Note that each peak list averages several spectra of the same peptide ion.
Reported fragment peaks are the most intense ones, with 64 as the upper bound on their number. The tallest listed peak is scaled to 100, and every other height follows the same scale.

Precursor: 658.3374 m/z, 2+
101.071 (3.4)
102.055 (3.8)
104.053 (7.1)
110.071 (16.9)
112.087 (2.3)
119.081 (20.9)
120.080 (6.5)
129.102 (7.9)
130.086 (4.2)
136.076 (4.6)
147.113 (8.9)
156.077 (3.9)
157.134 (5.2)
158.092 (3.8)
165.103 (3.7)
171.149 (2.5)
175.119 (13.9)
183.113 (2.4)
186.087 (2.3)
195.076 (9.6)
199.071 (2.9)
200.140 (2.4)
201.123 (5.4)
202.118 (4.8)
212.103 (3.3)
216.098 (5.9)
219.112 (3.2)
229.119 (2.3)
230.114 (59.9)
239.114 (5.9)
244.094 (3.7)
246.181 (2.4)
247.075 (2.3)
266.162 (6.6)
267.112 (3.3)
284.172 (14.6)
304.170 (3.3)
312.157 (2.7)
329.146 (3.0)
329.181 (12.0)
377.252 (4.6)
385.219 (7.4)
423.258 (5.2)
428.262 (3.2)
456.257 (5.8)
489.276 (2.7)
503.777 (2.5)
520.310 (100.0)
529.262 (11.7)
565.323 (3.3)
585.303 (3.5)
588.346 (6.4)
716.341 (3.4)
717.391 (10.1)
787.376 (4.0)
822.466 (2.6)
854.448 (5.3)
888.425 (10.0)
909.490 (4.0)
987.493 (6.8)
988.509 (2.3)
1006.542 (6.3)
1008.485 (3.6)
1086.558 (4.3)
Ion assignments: 147.113 = y1, 284.172 = y2, 385.219 = y3, 456.257 = y4, 585.303 = y5, 716.341 = y6, 787.376 = y7, 888.425 = y8, 987.493 = y9, 1086.558 = y10, 230.114 = b2, 329.181 = b3, 129.102 = y1-H2O, 130.086 = y1-NH3, 266.162 = y2-H2O, 212.103 = b2-H2O, 312.157 = b3-NH3, 202.118 = a2, 101.071 = imm(Q), 102.055 = imm(E), 104.053 = imm(M), 110.071 = imm(H), 988.509 = y9+i
Rank 1: TQVVTAMEATHK [very strong]
Modifications: none
Formula: C55H94N16O19S
Explained intensity: 41%
Backbone bonds with an ion: 10 of 11
Protein match: Xylose isomerase (xylA, P00944)
Protein positions: 168-179
Order not fixed by the main ion series: T1-Q2

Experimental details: Species of origin: Escherichia coli. MS2 fragmentation method: HCD.